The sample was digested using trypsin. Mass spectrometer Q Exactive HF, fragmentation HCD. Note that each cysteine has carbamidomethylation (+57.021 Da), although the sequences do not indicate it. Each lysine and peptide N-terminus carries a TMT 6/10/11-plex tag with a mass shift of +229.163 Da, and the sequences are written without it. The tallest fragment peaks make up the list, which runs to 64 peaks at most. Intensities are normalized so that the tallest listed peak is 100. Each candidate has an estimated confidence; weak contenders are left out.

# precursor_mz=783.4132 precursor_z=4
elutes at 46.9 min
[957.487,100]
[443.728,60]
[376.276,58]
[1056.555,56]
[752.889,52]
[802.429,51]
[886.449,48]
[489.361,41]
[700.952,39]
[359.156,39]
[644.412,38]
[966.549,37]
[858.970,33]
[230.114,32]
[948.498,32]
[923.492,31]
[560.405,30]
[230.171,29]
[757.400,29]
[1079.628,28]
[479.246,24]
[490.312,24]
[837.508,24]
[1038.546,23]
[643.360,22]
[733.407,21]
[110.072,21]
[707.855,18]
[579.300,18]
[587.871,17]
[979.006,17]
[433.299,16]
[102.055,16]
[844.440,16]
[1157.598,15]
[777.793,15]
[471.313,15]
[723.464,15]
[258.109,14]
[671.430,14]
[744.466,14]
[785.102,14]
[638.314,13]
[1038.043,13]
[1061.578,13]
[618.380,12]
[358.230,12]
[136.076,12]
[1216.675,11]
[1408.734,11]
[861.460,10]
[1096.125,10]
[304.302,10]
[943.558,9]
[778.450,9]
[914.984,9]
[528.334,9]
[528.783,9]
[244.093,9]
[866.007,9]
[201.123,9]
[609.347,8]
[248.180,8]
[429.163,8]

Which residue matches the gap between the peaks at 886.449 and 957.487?
The two peaks differ by 71.038; this matches alanine (A), residue mass 71.037.

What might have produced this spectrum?
  QLGDNEAVTQEIVGCAHLENYALK, 0.99

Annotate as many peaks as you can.
- b7, 957.487
- y1, 376.276
- b8, 1056.555
- y11^2+, 752.889
- y12^2+, 802.429
- b6, 886.449
- y2, 489.361
- TQE internal, 359.156
- y6, 966.549
- y13^2+, 858.970
- TQ internal, 230.114
- y14^2+, 923.492
- y3, 560.405
- cleaved tag, 230.171
- b5, 757.400
- y7, 1079.628
- y5, 837.508
- b8-H2O, 1038.546
- b4, 643.360
- immonium H, 110.072
- y15-NH3^2+, 979.006
- immonium E, 102.055
- b9, 1157.598
- b2, 471.313
- y4, 723.464
- QE internal, 258.109
- y16^2+, 1038.043
- b1, 358.230
- immonium Y, 136.076
- y8, 1216.675
- y14-NH3^2+, 914.984
- b3, 528.334
- NE internal, 244.093
- VT internal, 201.123

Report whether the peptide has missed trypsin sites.
No missed cleavages.

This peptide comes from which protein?
Vacuolar protein sorting-associated protein VTA1 homolog (Vta1, A6JP73), residues 73 to 96.

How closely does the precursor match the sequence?
Taking 783.4115 as the calculated m/z, the error equals +2.1 ppm.

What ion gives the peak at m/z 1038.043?
Ion: y16^2+. m/z: 1038.043. Corresponds to the last 16 residues (TQEIVGCAHLENYALK), charge 2+.